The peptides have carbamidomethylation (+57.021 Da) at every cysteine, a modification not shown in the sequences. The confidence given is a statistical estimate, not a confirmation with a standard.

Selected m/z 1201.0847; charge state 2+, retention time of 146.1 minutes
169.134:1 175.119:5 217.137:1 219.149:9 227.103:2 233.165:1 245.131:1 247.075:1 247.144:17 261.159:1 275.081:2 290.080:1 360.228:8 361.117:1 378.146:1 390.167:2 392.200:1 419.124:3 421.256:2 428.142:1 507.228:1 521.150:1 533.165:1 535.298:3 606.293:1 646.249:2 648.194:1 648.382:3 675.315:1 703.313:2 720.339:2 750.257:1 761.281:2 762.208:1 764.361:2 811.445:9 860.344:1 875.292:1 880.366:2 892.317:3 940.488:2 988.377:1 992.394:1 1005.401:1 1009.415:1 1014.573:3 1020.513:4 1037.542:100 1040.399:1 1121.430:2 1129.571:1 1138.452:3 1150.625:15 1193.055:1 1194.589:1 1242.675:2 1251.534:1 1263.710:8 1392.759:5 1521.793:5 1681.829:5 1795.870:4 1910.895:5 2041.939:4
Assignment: VFIMDNCEELIPEYLNFVR
Assignment confidence: firm, 99%
PTMs: only the fixed ones
Elemental formula: C109H165N25O32S2
Calculated mass: 2400.1494 Da
Share of listed intensity explained: 90%
Bonds covered: 16 of 18
Measured neutral mass: 2400.155 Da
Order taken from the database: V1-F2, F17-V18
Identified fragments: 175.119 y1 | 217.137 internal IM-CO | 219.149 a2 | 227.103 internal PE | 233.165 internal FI-CO | 245.131 internal IM | 247.075 internal MD | 247.144 b2 | 261.159 internal FI | 275.081 internal NC | 290.080 internal CE | 360.228 b3 | 361.117 internal MDN | 390.167 internal PEY | 392.200 internal FIM | 419.124 internal CEE | 421.256 y3 | 507.228 internal FIMD | 521.150 internal MDNC | 533.165 internal NCEE | 535.298 y4 | 606.293 b5 | 648.382 y5 | 703.313 b6-NH3 | 720.339 b6 | 764.361 internal PEYLNF | 811.445 y6 | 880.366 b7 | 940.488 y7 | 992.394 b8-NH3 | 1009.415 b8 | 1020.513 y8-NH3 | 1037.542 y8 | 1121.430 b9-NH3 | 1138.452 b9 | 1150.625 y9 | 1251.534 b10 | 1263.710 y10 | 1392.759 y11 | 1521.793 y12 | 1681.829 y13 | 1795.870 y14 | 1910.895 y15 | 2041.939 y16

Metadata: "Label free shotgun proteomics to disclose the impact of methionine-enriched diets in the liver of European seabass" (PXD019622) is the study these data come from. The sample comes from Dicentrarchus labrax. The proteins had been digested by trypsin. Acquired on Q Exactive.